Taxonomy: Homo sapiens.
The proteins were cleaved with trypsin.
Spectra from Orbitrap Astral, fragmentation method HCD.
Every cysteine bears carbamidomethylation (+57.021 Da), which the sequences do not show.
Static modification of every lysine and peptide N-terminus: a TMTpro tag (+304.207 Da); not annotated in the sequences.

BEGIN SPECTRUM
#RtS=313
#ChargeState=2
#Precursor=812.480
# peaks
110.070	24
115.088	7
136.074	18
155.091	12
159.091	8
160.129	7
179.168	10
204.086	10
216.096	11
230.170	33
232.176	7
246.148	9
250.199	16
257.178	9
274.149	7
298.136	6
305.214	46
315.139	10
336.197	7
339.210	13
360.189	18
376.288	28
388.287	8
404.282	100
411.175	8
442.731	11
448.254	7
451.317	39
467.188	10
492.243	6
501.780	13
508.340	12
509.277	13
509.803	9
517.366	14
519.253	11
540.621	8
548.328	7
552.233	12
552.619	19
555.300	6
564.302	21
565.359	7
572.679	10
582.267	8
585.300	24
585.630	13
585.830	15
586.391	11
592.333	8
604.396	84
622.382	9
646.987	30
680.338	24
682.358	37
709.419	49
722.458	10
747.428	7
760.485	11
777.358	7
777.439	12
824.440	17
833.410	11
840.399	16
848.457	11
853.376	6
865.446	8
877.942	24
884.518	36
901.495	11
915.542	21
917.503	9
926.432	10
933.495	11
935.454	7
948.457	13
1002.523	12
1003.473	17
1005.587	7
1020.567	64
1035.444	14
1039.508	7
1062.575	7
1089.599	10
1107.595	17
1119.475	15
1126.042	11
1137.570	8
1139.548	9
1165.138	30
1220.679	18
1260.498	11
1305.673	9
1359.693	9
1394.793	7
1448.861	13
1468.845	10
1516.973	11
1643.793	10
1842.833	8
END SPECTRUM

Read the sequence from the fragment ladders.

Converting the precursor at m/z 812.480 (2+) to neutral mass gives 1622.945 Da.

y series, reading in from the C-terminus, initial value water plus a proton (19.018):
y1 451.317: +432.299 = K(+304.21)
y2 565.359: +114.042 = N
y3 622.382: +57.023 = G
y4 709.419: +87.037 = S
y5 824.440: +115.021 = D
y7 1020.567: +196.127 = tentatively P + V, order unknown
y8 1107.595: +87.028 = S
y9 1220.679: +113.084 = L/I
Last y -> MH+ (whole peptide): 403.27 = V with the terminal +304.21

Reading the b ions from the N-terminus, with a proton (1.007) as the start:
b1 404.282: +403.275 = V with the terminal +304.21
b2 517.366: +113.084 = L/I
b3 604.396: +87.030 = S
b(n) 915.542: +311.146 = residues not identified by this step

Partial sequence: VLS[196.127]DSGNK. Read L as L or I.

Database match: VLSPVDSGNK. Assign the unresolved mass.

PV weighs 196.121, for the gap of 196.127.
Its calculated mass is 1622.949 Da, and the precursor gives 1622.945.

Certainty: 99%
Assigned peaks: cleaved tag 305.214, a1 376.288, b1 404.282, y1 451.317, y7-H2O++ 501.780, b2 517.366, y2-NH3 548.328, y2 565.359, b3-H2O 586.391, b3 604.396, y3 622.382, y4 709.419, y5 824.440, b6 915.542, y7 1020.567, y8 1107.595, y9 1220.679